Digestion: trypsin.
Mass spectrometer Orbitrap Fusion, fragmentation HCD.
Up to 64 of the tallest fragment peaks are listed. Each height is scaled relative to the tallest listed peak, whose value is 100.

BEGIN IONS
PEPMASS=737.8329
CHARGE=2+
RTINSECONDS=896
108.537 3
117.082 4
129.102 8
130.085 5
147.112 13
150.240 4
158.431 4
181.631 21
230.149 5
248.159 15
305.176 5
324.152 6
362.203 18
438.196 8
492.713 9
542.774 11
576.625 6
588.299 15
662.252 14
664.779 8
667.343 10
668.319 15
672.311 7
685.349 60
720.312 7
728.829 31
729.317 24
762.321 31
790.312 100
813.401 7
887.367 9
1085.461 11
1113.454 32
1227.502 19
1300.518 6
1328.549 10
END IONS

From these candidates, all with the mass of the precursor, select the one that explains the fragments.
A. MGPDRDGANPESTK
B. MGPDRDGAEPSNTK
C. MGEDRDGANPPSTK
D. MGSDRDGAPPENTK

Final answer: D, MGSDRDGAPPENTK. Counting the matched b and y ions gives 6 for A, 8 for B, 6 for C and 16 for D.

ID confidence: 99%
Interpreted peaks:
- y1-H2O, 129.102
- y1-NH3, 130.085
- y1, 147.112
- y2-H2O, 230.149
- y2, 248.159
- PPE internal, 324.152
- y3, 362.203
- PPEN internal, 438.196
- b10(2+), 492.713
- y10(2+), 542.774
- y5, 588.299
- b6, 662.252
- b13(2+), 664.779
- y6-H2O, 667.343
- y6-NH3, 668.319
- y13(2+), 672.311
- y6, 685.349
- parent-H2O(2+), 728.829
- parent-NH3(2+), 729.317
- a8, 762.321
- b8, 790.312
- y8, 813.401
- b9, 887.367
- a11, 1085.461
- b11, 1113.454
- b12, 1227.502
- b13, 1328.549